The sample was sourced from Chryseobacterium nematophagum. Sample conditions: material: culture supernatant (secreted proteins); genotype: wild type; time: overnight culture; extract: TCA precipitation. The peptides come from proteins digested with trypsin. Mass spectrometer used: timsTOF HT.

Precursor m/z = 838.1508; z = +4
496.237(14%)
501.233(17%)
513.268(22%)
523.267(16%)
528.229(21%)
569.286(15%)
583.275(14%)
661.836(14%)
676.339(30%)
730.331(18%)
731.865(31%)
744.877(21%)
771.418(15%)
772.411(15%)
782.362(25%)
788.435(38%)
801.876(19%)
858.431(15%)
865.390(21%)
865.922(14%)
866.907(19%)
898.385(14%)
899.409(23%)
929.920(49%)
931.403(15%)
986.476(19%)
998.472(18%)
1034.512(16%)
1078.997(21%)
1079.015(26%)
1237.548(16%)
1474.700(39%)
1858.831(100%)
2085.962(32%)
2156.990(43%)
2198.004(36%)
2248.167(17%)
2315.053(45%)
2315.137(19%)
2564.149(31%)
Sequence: QGKVDFISC[Carbamidomethyl]TGANLEEDLM[Oxidation]NLVAHSHYER
Reliability: good, 90%
Calculated mass: 3348.5503 Da
Precursor mass error: +7.1 ppm
Explained intensity: 50%
Neutral mass: 3348.574 Da
Order not fixed by the main ion series: Q1-I7, S8-C9, T10-G11, E16-L21, A23-R29
Peak assignments: 788.435: b(7)+, 801.876: b(15)-H2O++, 858.431: b(8)-NH3+, 865.390: y(14)++, 866.907: b(16)-NH3++, 899.409: y(7)+, 929.920: y(15)++, 986.476: y(16)++, 998.472: y(8)+, 1078.997: y(18)++, 1474.700: b(14)-NH3+, 1858.831: y(15)+, 2085.962: y(17)+, 2156.990: y(18)+, 2315.053: y(20)+